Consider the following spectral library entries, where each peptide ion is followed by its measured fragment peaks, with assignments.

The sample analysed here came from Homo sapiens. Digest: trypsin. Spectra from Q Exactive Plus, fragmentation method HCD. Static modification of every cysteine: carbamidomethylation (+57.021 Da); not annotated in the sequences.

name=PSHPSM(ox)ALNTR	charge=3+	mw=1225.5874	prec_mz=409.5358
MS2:
(101.071, 895)
(102.055, 1764)
(110.072, 10000) = Imm-H
(112.087, 1404) = Imm-R-NH3
(115.087, 1084)
(120.081, 2025)
(129.102, 5464)
(130.087, 2327)
(131.081, 909)
(136.076, 910)
(147.113, 2264)
(157.097, 662) = a2
(158.092, 1306) = y1-NH3
(174.992, 6840)
(175.119, 4679) = y1
(176.989, 10000)
(182.129, 1841)
(183.113, 1481)
(200.138, 905)
(210.124, 898)
(225.099, 2055)
(226.155, 790)
(244.165, 5122)
(244.616, 1335) = b5-H2O²⁺
(252.997, 5042)
(253.622, 769) = b5²⁺
(254.947, 1126)
(254.994, 2169)
(269.123, 669)
(270.887, 2327)
(286.134, 1291)
(304.141, 1071) = b3-H2O
(320.172, 669)
(322.152, 804) = b3
(327.142, 886) = b6²⁺
(331.002, 690)
(348.168, 746)
(348.865, 1762)
(373.183, 780) = y3-NH3
(388.371, 1188)
(390.210, 4011) = y3
(395.583, 1184)
(404.540, 777)
(411.200, 890)
(428.277, 1746)
(437.215, 826)
(449.796, 2624)
(463.796, 1522)
(469.314, 895)
(472.251, 2608)
(472.310, 1330)
(503.295, 1726) = y4
(512.297, 1819)
(513.827, 3108)
(527.823, 2179)
(536.829, 2690)
(574.329, 1595) = y5
(585.336, 1253)
(641.334, 1388)
(657.368, 1591) = y6-CH4SO
(744.397, 1097) = y7-CH4SO
(777.427, 671)
(841.451, 1076) = y8-CH4SO
(864.450, 1363)
Confidence: 0.99

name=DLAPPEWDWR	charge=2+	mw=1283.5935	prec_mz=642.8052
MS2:
(102.055, 152) = Imm-E
(110.071, 407)
(115.087, 146)
(120.081, 944)
(129.102, 687)
(130.087, 216)
(136.076, 917)
(141.102, 746) = int. AP-CO
(147.113, 255)
(157.134, 277) = int. LA-CO
(158.092, 205) = y1-NH3
(159.092, 245) = Imm-W
(167.118, 193) = int. PP-CO
(169.097, 350) = int. AP
(169.133, 2671)
(170.096, 197)
(175.119, 743) = y1
(183.112, 248)
(185.128, 479) = int. LA
(195.113, 349) = int. PP
(197.128, 1700)
(198.091, 154)
(199.108, 302) = int. PE-CO
(201.123, 4329) = a2
(215.138, 157)
(225.103, 274)
(227.102, 482) = int. PE
(228.134, 141)
(229.118, 3430) = b2
(239.175, 133)
(253.097, 135)
(263.139, 10000)
(268.165, 398)
(282.147, 166) = b3-H2O
(282.181, 2396) = int. LAP
(288.160, 402)
(300.155, 406) = b3
(310.176, 219)
(310.213, 191)
(315.171, 154)
(324.154, 249) = int. PPE
(353.255, 947)
(359.204, 690)
(361.198, 5737) = y2
(381.249, 700)
(444.703, 1439) = y6²⁺
(459.259, 494)
(472.289, 178)
(476.223, 249) = y3
(492.723, 198)
(493.230, 2788) = y7²⁺
(528.208, 592) = int. PEWD
(625.261, 1962) = int. PPEWD
(662.305, 1006) = y4
(791.347, 773) = y5
(813.460, 249)
(888.399, 3640) = y6
(924.482, 135)
(925.427, 134)
(941.513, 159)
(968.427, 155) = y7-NH3
(985.452, 2861) = y7
(996.520, 659)
(1056.485, 453) = y8
Confidence: 0.99

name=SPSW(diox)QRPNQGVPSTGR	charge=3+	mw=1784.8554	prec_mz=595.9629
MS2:
(101.071, 1653) = Imm-Q
(110.072, 4814)
(120.081, 4001)
(129.103, 8350)
(130.086, 2637)
(136.076, 10000)
(141.102, 1066)
(143.118, 987)
(147.113, 4624)
(157.097, 4180) = a2
(158.093, 1104) = y1-NH3
(167.082, 1003) = b2-H2O
(169.098, 1340)
(171.113, 1271)
(173.092, 940)
(173.129, 1017)
(174.992, 964)
(175.119, 5068) = y1
(185.092, 3613) = b2
(185.164, 1458)
(201.123, 967)
(217.134, 1688)
(225.098, 947)
(226.119, 1018)
(232.141, 1060) = y2
(244.165, 4124)
(245.128, 1049)
(249.160, 2854)
(259.140, 1991) = y5²⁺
(272.170, 1438)
(275.067, 2413)
(278.114, 1261)
(310.176, 2018)
(420.220, 933) = y4
(441.173, 1376)
(489.720, 1310)
(517.275, 9434) = y5
(521.719, 2849)
(524.248, 983)
(531.257, 1770)
(534.263, 2485)
(547.338, 1162)
(563.273, 921)
(584.811, 909) = y11²⁺
(586.295, 1010)
(587.283, 3674)
(640.328, 911) = y12-NH3²⁺
(648.840, 1573) = y12²⁺
(649.278, 1740)
(673.362, 1130) = y7
(726.308, 1046)
(727.298, 1288)
(749.375, 1483) = y13-NH3²⁺
(750.347, 5142)
(757.872, 1302) = y13²⁺
(800.387, 1450)
(801.394, 4619) = y14²⁺
(810.348, 1187)
(835.369, 2335)
(877.419, 997)
(880.375, 1472)
(881.380, 2075)
(945.389, 1304)
(1012.505, 1203) = y10
Confidence: 0.90

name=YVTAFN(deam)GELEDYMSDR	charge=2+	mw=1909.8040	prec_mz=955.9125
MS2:
(102.055, 842) = Imm-E
(112.088, 472) = Imm-R-NH3
(120.081, 6226) = Imm-F
(129.102, 906)
(130.086, 731)
(136.076, 9634) = Imm-Y
(138.055, 690)
(145.097, 1113) = int. TA-CO
(147.114, 524)
(147.727, 497)
(168.066, 613)
(173.092, 2690) = int. TA
(175.119, 4429) = y1
(183.113, 799) = int. VT-H2O
(191.117, 577)
(197.128, 613)
(201.123, 1095) = int. VT
(204.087, 550)
(228.015, 525)
(235.144, 10000) = a2
(243.134, 917) = int. EL
(254.151, 891)
(263.074, 464)
(263.139, 7583) = b2
(274.093, 549)
(275.140, 622)
(283.145, 599)
(302.099, 1199) = int. N(deam)GE
(311.140, 554)
(320.160, 2961) = int. TAF
(336.155, 728)
(337.193, 689)
(346.176, 5415) = b3-H2O
(364.187, 3608) = b3
(377.178, 1710) = y3
(389.220, 629)
(407.232, 746) = a4
(417.215, 2202) = b4-H2O
(435.228, 985) = b4
(455.229, 543)
(508.215, 1340) = y4
(554.296, 541)
(671.281, 5850) = y5
(738.802, 1025) = y12²⁺
(747.832, 531)
(786.310, 3406) = y6
(915.355, 2441) = y7
(916.345, 1464)
(948.411, 609)
(1028.430, 3259) = y8
(1060.429, 547)
(1157.464, 1589) = y9
(1172.981, 508)
(1214.500, 5469) = y10
(1311.528, 1046) = y11-H2O
(1312.496, 1653) = y11-NH3
(1313.483, 593)
(1328.534, 649)
(1329.529, 8677) = y11
(1458.560, 745)
(1476.600, 4436) = y12
(1478.575, 1283)
(1547.612, 1132) = y13
(1648.661, 1340) = y14
Confidence: 0.99